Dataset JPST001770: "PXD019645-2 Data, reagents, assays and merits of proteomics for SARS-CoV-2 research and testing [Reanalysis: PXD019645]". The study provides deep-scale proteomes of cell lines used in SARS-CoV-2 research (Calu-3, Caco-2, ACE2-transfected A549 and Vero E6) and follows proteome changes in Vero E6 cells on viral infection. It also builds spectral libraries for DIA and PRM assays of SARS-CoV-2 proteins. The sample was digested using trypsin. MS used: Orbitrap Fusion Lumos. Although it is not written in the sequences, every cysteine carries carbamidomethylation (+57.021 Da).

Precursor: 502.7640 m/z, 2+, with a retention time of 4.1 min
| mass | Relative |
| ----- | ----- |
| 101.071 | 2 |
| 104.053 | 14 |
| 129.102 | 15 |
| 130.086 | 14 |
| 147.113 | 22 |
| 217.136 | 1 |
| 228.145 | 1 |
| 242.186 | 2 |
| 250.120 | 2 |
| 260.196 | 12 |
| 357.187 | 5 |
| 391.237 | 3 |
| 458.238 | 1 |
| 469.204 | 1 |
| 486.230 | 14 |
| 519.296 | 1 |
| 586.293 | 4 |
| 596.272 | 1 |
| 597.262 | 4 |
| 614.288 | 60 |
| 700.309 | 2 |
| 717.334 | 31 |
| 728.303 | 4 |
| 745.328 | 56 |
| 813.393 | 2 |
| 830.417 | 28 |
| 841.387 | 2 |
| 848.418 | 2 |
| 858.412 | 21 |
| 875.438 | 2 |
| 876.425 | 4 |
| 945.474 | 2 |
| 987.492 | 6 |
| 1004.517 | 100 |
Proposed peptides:
  RAEEQMLK [0.99]
Calculated mass: 1003.5121 Da
Precursor mass error: +1.4 ppm
Explained intensity: 95%
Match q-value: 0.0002
Precursor neutral mass: 1003.513 Da
Stretches of unproven order: none
Explained peaks: imm(Q) at 101.071, imm(M) at 104.053, y1-H2O at 129.102, y1-NH3 at 130.086, y1 at 147.113, b2 at 228.145, y2-H2O at 242.186, y2 at 260.196, b3 at 357.187, y3 at 391.237, a4 at 458.238, b4-NH3 at 469.204, b4 at 486.230, y4 at 519.296, a5 at 586.293, b5-H2O at 596.272, b5-NH3 at 597.262, b5 at 614.288, a6 at 717.334, b6-NH3 at 728.303, b6 at 745.328, a7 at 830.417, b7-NH3 at 841.387, y7 at 848.418, b7 at 858.412, p at 1004.517